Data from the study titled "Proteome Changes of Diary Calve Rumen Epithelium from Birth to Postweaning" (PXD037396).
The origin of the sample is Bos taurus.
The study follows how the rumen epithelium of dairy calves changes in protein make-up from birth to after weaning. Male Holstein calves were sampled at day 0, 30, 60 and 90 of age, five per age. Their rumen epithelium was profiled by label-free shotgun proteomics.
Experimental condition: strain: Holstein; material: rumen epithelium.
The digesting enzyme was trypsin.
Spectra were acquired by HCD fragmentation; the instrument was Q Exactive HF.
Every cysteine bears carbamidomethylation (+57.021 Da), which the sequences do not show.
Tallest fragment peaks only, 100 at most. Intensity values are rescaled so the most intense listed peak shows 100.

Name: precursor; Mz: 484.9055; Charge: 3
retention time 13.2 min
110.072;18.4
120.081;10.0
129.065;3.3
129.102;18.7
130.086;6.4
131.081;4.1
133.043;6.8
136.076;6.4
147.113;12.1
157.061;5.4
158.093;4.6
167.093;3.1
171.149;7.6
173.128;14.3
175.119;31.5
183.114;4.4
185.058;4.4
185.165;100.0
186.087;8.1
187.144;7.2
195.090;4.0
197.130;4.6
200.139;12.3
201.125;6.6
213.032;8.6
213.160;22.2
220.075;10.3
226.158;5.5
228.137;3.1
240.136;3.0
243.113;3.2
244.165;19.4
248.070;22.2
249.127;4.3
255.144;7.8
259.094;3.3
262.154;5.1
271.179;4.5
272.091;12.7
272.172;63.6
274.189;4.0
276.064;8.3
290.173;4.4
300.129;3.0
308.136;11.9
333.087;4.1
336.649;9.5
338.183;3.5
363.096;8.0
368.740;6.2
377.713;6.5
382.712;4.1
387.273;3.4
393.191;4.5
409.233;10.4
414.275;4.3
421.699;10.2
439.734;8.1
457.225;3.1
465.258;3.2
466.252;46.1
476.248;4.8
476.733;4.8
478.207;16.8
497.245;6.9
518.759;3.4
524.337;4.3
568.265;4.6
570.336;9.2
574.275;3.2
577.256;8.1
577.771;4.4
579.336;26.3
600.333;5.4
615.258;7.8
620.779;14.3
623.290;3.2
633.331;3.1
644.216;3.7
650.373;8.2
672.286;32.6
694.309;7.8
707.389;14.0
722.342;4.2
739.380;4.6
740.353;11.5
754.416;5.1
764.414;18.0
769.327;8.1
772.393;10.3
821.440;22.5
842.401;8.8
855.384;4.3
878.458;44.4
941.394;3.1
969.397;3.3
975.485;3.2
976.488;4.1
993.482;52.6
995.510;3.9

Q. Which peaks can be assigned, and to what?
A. 175.119 is y1 +R, 272.172 is y2 +P, 409.233 is y3 +H, 466.252 is y4 +G, 579.336 is y5 +L, 290.173 is y5++, 650.373 is y6 +A, 707.389 is y7 +G, 764.414 is y8 +G, 382.712 is y8++, 821.440 is y9 +G, 878.458 is y10 +G, 439.734 is y10++, 993.482 is y11 +D, 497.245 is y11++, 577.256 is y12++ +C, 620.779 is y13++ +S, 213.160 is b2 +VI, 158.093 is y1-NH3, 255.144 is y2-NH3, 975.485 is y11-H2O, 185.165 is a2, 129.065 is internal GA, 167.093 is internal GH-CO, 173.128 is internal IS-CO, 183.114 is internal IS-H2O, 186.087 is internal GGA, 195.090 is internal GH, 201.125 is internal IS, 220.075 is internal SC-CO, 248.070 is internal SC, 276.064 is internal CD, 333.087 is internal CDG, 363.096 is internal SCD, 110.072 is Imm-H, 133.043 is Imm-C(cam)

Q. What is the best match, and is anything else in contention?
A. VISCDGGGGALGHPR, probability 0.99

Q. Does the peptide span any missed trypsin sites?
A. No missed sites.